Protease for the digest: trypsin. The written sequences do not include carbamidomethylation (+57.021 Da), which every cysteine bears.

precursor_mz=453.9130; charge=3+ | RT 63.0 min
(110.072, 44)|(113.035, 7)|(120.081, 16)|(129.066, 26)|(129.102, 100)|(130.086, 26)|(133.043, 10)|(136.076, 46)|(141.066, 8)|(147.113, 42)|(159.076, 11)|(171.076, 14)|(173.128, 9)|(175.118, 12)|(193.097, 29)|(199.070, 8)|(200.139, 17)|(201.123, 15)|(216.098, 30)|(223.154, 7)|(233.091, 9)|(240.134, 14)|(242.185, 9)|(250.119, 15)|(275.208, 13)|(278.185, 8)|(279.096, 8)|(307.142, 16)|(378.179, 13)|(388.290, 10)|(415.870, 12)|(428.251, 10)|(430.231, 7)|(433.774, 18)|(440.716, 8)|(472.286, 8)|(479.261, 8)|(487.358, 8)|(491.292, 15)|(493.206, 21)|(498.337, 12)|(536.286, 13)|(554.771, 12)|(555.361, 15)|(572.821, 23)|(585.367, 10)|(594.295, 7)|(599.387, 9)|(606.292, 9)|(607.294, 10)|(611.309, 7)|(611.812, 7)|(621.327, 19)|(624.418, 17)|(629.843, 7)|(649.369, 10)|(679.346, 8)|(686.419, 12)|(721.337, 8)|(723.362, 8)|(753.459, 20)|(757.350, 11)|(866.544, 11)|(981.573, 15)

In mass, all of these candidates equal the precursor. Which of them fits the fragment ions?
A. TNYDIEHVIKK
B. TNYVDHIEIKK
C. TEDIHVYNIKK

Final answer: A, TNYDIEHVIKK. The matched b and y ions number 13 for A, 8 for B and 4 for C.

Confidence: 99%
Ion assignments:
110.07	imm H
129.10	y1-H2O
130.09	y1-NH3
136.08	imm Y
147.11	y1
199.07	b2-NH3
216.10	b2
275.21	y2
388.29	y3
433.77	y7²⁺
479.26	int(IEHV)
487.36	y4
491.29	y8²⁺
572.82	y9²⁺
621.33	y10-NH3²⁺
624.42	y5
629.84	y10²⁺
753.46	y6
866.54	y7
981.57	y8